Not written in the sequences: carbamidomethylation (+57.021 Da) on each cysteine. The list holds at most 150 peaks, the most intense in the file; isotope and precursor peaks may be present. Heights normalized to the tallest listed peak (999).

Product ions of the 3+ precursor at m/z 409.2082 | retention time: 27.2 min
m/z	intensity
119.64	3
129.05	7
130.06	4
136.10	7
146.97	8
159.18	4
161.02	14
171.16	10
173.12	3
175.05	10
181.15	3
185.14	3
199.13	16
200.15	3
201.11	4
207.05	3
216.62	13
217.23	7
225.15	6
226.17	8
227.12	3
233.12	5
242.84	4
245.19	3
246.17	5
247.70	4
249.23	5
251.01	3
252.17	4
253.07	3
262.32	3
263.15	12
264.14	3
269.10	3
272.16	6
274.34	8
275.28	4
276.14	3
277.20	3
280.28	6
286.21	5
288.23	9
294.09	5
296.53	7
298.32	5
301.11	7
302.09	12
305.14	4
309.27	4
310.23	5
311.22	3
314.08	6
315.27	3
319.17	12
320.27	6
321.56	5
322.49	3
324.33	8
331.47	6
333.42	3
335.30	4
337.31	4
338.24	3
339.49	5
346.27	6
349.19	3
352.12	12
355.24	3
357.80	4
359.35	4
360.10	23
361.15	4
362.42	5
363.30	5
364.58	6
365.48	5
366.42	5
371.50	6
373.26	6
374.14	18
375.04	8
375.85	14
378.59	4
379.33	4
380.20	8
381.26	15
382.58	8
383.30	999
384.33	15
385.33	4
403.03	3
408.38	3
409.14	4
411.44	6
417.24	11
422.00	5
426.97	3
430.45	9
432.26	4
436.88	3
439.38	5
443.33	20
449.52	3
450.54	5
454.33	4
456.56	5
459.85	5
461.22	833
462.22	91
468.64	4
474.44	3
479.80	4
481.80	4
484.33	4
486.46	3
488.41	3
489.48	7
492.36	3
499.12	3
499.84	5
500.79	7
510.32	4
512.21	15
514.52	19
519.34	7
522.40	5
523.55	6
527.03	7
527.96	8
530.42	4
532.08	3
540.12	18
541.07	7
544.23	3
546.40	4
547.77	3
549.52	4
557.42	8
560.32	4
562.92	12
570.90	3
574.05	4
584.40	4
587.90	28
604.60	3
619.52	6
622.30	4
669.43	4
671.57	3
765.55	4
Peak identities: 383.30 is y6^2; 461.22 is b4; 443.33 is b4-H2O; 462.22 is b4 13C
Candidate peptides:
1. TPFDPKETYK (prob. 90%)
Modifications: none
Error: +0.1 ppm
Share of listed intensity explained: 69%
Bond coverage: 1 of 9
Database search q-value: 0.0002
Organism: Ovis aries

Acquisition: organism=Ovis aries. Proteolysis was carried out with trypsin. Instrument = LTQ Orbitrap Velos. The fragment scans are low resolution (about ±0.5 m/z).